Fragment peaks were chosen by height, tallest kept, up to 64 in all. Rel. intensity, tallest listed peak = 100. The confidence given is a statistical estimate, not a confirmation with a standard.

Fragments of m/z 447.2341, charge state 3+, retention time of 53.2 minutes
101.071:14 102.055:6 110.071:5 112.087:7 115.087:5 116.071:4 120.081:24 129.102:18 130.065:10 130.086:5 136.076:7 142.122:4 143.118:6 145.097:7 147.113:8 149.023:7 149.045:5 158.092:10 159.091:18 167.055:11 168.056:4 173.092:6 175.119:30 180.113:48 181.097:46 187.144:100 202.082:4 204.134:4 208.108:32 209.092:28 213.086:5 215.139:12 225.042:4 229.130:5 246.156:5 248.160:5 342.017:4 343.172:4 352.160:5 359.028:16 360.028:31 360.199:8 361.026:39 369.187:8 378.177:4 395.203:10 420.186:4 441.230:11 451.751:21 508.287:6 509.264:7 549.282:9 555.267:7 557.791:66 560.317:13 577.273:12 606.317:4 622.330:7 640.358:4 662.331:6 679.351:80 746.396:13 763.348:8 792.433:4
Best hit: QPPDRWLSNAR - tentative, 50%; QPPDRWISNAR - tentative, 50%
Mass alone cannot separate the I and L versions.
Marked peaks, assuming the first:
m/z 101.07: a1+
m/z 112.09: immonium R-NH3
m/z 158.09: y1-NH3+
m/z 159.09: immonium W
m/z 175.12: y1+
m/z 208.11: b2-H2O+
m/z 209.09: b2-NH3+
m/z 229.13: y2-NH3+
m/z 246.16: y2+
m/z 343.17: y3-NH3+
m/z 360.20: y3+
m/z 369.19: PDR internal
m/z 420.19: b4-H2O+
m/z 441.23: p-H2O+++
m/z 451.75: y7++
m/z 509.26: y8++
m/z 549.28: y9-NH3++
m/z 555.27: PDRW internal
m/z 557.79: y9++
m/z 560.32: y5+
m/z 577.27: b5-NH3+
m/z 606.32: y10++
m/z 746.40: y6+
m/z 763.35: b6-NH3+

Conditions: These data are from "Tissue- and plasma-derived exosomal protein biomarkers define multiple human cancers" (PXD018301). Species listed for the study: Homo sapiens and Mus musculus. Sample conditions: strain: Pan02 (pancreatic cancer cell line); material: exosomes from cell culture supernatant; extract: sequential ultracentrifugation, tryptic digest. Digest: trypsin. Ion dissociation was performed by HCD.